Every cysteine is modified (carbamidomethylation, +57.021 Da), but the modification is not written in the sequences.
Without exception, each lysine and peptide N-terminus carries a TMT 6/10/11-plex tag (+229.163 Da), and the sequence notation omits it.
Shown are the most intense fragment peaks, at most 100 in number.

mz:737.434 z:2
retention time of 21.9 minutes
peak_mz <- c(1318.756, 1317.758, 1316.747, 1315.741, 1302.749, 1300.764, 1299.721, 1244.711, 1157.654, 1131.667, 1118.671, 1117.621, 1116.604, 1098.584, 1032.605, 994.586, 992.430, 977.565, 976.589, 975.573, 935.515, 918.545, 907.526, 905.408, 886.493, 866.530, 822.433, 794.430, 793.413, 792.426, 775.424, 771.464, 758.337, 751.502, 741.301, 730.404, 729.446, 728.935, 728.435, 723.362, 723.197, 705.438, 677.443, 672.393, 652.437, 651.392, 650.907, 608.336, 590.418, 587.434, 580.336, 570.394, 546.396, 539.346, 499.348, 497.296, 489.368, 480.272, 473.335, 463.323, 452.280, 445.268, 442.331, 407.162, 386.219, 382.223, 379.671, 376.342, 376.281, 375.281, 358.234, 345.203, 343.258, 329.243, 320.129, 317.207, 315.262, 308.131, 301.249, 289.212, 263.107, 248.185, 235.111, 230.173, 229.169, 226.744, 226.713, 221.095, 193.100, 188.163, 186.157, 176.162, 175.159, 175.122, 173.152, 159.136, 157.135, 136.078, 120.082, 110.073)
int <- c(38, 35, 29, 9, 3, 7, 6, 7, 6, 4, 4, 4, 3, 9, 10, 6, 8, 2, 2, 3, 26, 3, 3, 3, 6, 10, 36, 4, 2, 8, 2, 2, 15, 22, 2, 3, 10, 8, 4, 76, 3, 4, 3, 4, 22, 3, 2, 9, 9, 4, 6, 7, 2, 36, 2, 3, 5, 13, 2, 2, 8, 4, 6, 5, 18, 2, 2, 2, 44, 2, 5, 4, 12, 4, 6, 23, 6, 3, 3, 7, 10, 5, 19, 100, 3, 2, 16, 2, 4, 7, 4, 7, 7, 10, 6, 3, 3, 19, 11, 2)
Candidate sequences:
* SYQDVIYK (prob. 0.99)
Modifications: only the fixed ones
Formula: C63[13C]8H110N12[15N]2O19
Explained intensity: 50%
Bonds covered: 7 of 7
Measured neutral mass: 1472.853 Da
Residues whose order the peaks leave open: none
Assignments:
* 136.078 = Imm-Y
* 230.173 = whole tag
* 289.212 = a1
* 317.207 = b1
* 376.281 = y1
* 407.162 = int. YQD
* 452.280 = a2
* 480.272 = b2
* 539.346 = y2
* 580.336 = a3
* 608.336 = b3
* 652.437 = y3
* 723.362 = b4
* 751.502 = y4
* 794.430 = a5
* 822.433 = b5
* 866.530 = y5
* 907.526 = a6
* 935.515 = b6
* 976.589 = y6-H2O
* 977.565 = y6-NH3
* 994.586 = y6
* 1098.584 = b7
* 1157.654 = y7

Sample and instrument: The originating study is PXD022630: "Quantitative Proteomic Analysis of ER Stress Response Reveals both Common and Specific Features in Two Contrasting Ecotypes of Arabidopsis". The sample is from Arabidopsis thaliana. The sample: material: whole seedlings. The peptides come from proteins digested with trypsin. Measured on Q Exactive (HCD).